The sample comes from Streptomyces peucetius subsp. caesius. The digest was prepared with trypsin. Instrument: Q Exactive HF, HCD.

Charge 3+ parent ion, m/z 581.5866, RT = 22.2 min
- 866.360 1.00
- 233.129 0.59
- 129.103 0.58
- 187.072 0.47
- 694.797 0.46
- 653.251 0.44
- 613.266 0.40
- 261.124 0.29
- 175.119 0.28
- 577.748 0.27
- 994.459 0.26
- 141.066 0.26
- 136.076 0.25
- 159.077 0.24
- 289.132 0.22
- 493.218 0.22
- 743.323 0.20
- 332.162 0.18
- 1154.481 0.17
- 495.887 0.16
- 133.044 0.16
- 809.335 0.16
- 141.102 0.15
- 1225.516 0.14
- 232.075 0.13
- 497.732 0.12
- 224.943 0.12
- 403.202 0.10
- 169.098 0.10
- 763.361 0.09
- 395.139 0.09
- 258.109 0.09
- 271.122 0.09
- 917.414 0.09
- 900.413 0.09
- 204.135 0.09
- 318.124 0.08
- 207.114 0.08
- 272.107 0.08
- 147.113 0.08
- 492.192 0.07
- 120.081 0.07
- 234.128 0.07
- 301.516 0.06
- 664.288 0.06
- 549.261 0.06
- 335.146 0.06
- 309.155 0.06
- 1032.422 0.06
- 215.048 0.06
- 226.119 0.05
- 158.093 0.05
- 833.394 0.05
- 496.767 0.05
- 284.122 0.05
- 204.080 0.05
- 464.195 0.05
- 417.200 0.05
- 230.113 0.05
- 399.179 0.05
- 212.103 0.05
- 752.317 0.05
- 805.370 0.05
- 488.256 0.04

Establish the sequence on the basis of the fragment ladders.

For precursor m/z 581.5866 and charge 3+: neutral mass 1741.738 Da.

The y-ion series, read from the C-terminus, with a start of 19.018 (water plus a proton):
y1 175.119: +156.101 = R
y2 335.146: +160.027 = C(+57.02)
y4 493.218: +158.072 = possibly A + S, or G + T
y5 653.251: +160.033 = C(+57.02)
y6 752.317: +99.066 = V
y7 809.335: +57.018 = G
y8 866.360: +57.025 = G
y9 994.459: +128.099 = K
y10 1154.481: +160.022 = C(+57.02)
y11 1225.516: +71.035 = A
Step from the final y ion to the whole peptide (MH+): 517.23 = a stretch of undetermined residues

We read the b series from the N-terminus, starting from a proton (1.007):
b? 187.072: +186.065 = possibly W, or A + D, or E + G
b? 258.109: +71.037 = A

Joining the ladders at b 258.109 and y 1225.516: 260.13 = possibly L/I + M(+15.99), or P + Y

These singly charged ions give only part of the sequence: {186.065}A{260.13}AC[Carbamidomethyl]KGGVC[Carbamidomethyl]{158.072}C[Carbamidomethyl]R.

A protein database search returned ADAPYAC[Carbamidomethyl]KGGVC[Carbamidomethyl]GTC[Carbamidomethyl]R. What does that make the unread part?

186.065 = AD (calculated 186.064)
260.13 = PY (calculated 260.116)
158.072 = GT (calculated 158.069)
The peptide's calculated mass is 1741.733 Da.

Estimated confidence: almost certain, 99%
Peak labels: y1 +R at 175.119 | y2 +C[Carbamidomethyl] at 335.146 | y4 +GT at 493.218 | y5 +C[Carbamidomethyl] at 653.251 | y6 +V at 752.317 | y7 +G at 809.335 | y8 +G at 866.360 | y9 +K at 994.459 | y9 2+ at 497.732 | y10 +C[Carbamidomethyl] at 1154.481 | y10 2+ at 577.748 | y11 +A at 1225.516 | y11 2+ at 613.266 | y12 2+ +Y at 694.797 | y13 2+ +P at 743.323 | y13 3+ at 495.887 | b2 +AD at 187.072 | b3 +A at 258.109 | y1-NH3 at 158.093 | y2-NH3 at 318.124 | a2 at 159.077 | a3 at 230.113 | internal-AP-CO at 141.102 | internal-AP at 169.098 | internal-AC[Carbamidomethyl]-CO at 204.080 | internal-AC[Carbamidomethyl] at 232.075 | internal-PY-CO at 233.129 | internal-PY at 261.124 | internal-DAP at 284.122 | internal-C[Carbamidomethyl]K at 289.132 | internal-APY at 332.162 | internal-YAC[Carbamidomethyl] at 395.139 | internal-PYAC[Carbamidomethyl] at 492.192 | C(cam) immonium at 133.044 | Y immonium at 136.076